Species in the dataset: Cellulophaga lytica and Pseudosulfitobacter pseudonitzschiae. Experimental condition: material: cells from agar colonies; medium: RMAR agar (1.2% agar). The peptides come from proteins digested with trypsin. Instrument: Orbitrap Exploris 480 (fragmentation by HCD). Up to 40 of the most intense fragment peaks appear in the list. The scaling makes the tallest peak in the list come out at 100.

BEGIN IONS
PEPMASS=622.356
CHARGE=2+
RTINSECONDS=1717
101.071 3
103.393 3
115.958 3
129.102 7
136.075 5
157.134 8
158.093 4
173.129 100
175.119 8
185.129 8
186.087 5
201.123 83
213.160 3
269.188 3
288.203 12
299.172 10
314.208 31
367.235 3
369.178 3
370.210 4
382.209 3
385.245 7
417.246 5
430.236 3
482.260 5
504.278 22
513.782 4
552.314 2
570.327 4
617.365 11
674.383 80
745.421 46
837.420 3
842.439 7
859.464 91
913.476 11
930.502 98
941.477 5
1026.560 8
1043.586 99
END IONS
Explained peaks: {"a2+": 173.129, "y10+": 1043.586, "y9+": 930.502, "y8+": 859.464, "b2+": 201.123, "y6+": 674.383, "y7+": 745.421, "b3+": 314.208, "y4+": 504.278, "y2+": 288.203, "y5+": 617.365, "y9-NH3+": 913.476, "internal LAN": 299.172, "internal LA-CO": 157.134, "internal LA": 185.129, "y1+": 175.119, "y10-NH3+": 1026.560, "y8-NH3+": 842.439, "b4+": 385.245, "y3+": 417.246, "b5-NH3+": 482.260, "internal AN": 186.087, "b6+": 570.327, "internal LANA": 370.210, "y1-NH3+": 158.093, "y10-NH3++": 513.782, "internal VL": 213.160, "b4-H2O+": 367.235, "y8++": 430.236, "b6-H2O+": 552.314}
Top hit: TVLANAGLSELR - 99%
Mods: none | Formula: C53H94N16O18 | Monoisotopic mass: 1242.6932 Da | Backbone bonds with an ion: 10 of 11 | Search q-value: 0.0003 | Protein match: Elongation factor Tu (tuf, F0RA37) | Position in protein: 34-45 | Species: Cellulophaga lytica | Order not fixed by the main ion series: T1-V2